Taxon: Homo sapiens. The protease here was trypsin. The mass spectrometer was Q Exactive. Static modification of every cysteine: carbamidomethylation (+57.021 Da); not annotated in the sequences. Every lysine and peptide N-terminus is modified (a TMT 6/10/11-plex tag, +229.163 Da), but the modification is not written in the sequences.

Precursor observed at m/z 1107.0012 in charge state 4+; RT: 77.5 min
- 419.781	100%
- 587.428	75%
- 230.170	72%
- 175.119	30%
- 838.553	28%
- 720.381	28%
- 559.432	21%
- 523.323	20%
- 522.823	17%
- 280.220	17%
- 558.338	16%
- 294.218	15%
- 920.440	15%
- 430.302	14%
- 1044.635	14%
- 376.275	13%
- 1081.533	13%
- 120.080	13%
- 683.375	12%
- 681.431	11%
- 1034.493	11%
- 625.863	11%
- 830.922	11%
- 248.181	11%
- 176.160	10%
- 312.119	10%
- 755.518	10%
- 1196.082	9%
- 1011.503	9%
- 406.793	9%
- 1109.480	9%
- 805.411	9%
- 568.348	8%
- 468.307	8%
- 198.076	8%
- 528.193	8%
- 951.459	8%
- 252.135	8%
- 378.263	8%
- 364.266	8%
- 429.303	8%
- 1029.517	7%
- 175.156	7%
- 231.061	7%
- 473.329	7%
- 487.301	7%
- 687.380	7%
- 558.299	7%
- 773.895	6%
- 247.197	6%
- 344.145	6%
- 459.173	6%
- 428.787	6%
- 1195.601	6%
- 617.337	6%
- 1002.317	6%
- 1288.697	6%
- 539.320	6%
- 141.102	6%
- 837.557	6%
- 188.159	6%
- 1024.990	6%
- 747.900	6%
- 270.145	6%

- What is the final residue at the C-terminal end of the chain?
  It is arginine (R).

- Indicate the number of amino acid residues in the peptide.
  Residues: 32.

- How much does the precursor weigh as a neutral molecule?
  That works out to 4423.976 Da: (m/z − 1.00728) × 4.

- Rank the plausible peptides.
  KPAT[Phospho]PAEDDEDDDIDLFGS[Phospho]DNEEEDKEAAQLR
ID confidence: confident, 99%

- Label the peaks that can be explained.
  imm F (120.08), y(1)+ (175.12), whole tag (230.17), int(DD) (231.06), b(1)++ (294.22), int(DDI) (344.15), b(3)++ (378.26), b(4)-H3PO4++ (419.78), int(DDDI) (459.17), b(5)-H3PO4++ (468.31), y(4)+ (487.30), y(7)++ (522.82), y(7)++ iso1 (523.32), int(PAEDD) (528.19), y(5)+ (558.34), a(1)+ (559.43), b(7)-H3PO4++ (568.35), b(1)+ (587.43), b(7)++ (617.34), b(8)-H3PO4++ (625.86), b(9)-H3PO4++ (683.38), y(6)+ (687.38), b(10)-H3PO4++ (747.90), b(3)+ (755.52), y(11)++ (773.90), b(11)-H3PO4++ (805.41), y(12)++ (830.92), b(4)-H3PO4+ (838.55), b(13)-H3PO4++ (920.44), y(15)-H3PO4++ (951.46), y(16)-H3PO4++ (1024.99), b(15)-H3PO4++ (1034.49), y(7)+ (1044.64), y(17)-H3PO4++ (1081.53), y(19)-H3PO4++ (1195.60), y(9)+ (1288.70)

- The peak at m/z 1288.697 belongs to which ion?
  m/z 1288.697 = y(9)+; the last 9 residues (EDKEAAQLR), charge 1+.